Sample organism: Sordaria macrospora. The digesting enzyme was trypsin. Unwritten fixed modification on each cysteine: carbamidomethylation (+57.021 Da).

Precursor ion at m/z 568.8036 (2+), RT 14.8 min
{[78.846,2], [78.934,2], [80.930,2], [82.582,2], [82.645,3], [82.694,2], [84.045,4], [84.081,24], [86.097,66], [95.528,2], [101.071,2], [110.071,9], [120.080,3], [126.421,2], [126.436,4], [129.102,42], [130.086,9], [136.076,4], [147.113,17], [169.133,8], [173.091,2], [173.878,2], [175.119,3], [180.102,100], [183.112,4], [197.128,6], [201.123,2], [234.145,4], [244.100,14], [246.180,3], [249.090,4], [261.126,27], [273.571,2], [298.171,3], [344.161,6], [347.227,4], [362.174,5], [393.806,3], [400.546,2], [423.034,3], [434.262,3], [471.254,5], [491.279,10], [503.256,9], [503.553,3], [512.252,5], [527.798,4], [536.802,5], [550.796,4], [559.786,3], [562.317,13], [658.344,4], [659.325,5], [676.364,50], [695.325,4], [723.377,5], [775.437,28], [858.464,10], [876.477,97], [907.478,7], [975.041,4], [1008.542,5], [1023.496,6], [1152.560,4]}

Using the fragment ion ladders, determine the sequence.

The neutral mass calculated from the precursor m/z 568.8036 and charge 2+ is 1135.593 Da.

Reading the y ions from the C-terminus, with water plus a proton (19.018) as the start:
y1 147.113: +128.095 = K
y2 246.180: +99.067 = V
y3 347.227: +101.047 = T
y4 434.262: +87.035 = S
y5 491.279: +57.017 = G
y6 562.317: +71.038 = A
y7 676.364: +114.047 = N
y8 775.437: +99.073 = V
y9 876.477: +101.040 = T
y10 1023.496: +147.019 = M(+15.99)
MH+ minus the last y ion: 113.10 = L/I

The b-ion series, read from the N-terminus, with a start of 1.007 (one proton):
b2 261.126: +260.119 = a gap that may be L/I + M(+15.99), or P + Y (this step gives no order)
b3 362.174: +101.048 = T

matched_peptide = IM(+15.99)TVNAGSTVK; calculated_mass = 1135.591 Da. The ladders do not distinguish L from I.

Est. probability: 99%
Fragment matches: y9 (876.477), immonium L/I (86.097), y7 (676.364), y1-H2O (129.102), y8 (775.437), b2 (261.126), immonium K-NH3 (84.081), y1 (147.113), y6 (562.317), y5 (491.279), y9-H2O (858.464), y10-H2O²⁺ (503.256), y1-NH3 (130.086), y10 (1023.496), b3-H2O (344.161), b2-CH4SO (197.128), b3 (362.174), y10²⁺ (512.252), y7-NH3 (659.325), precursor-CH4SO²⁺ (536.802), int(M(+15.99)T) (249.090), y3 (347.227), int(TV-H2O) (183.112), y7-H2O (658.344), y4 (434.262), y2 (246.180), int(TV) (201.123)